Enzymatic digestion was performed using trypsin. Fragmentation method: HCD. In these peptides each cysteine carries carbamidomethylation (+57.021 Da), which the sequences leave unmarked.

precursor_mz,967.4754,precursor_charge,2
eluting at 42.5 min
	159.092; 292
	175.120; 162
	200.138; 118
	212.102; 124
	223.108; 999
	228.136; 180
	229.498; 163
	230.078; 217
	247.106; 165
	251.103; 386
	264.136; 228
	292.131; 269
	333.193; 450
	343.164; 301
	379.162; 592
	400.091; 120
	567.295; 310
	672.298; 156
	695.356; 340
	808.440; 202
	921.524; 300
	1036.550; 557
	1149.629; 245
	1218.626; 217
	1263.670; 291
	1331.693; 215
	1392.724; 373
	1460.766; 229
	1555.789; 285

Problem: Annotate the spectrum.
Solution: Imm-W = 159.092 | NI-CO internal = 200.138 | a2 = 223.108 | NI internal = 228.136 | b2 = 251.103 | YQ-CO internal = 264.136 | YQ internal = 292.131 | y2 = 333.193 | NID internal = 343.164 | b3 = 379.162 | y4 = 567.295 | y5 = 695.356 | y6 = 808.440 | y7 = 921.524 | y8 = 1036.550 | y9 = 1149.629 | y10 = 1263.670 | y11 = 1392.724 | y12 = 1555.789

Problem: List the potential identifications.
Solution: SYQYENIDLLQSFWK [very strong]

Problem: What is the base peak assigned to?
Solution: The m/z 223.108 peak is a2, meaning the first 2 residues (SY), charge 1+, minus CO.

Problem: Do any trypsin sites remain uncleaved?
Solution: Missed sites: 0.

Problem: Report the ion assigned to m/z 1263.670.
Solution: Peak m/z 1263.670 -> y10: the last 10 residues (NIDLLQSFWK), charge 1+.

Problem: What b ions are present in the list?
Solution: b2 and b3.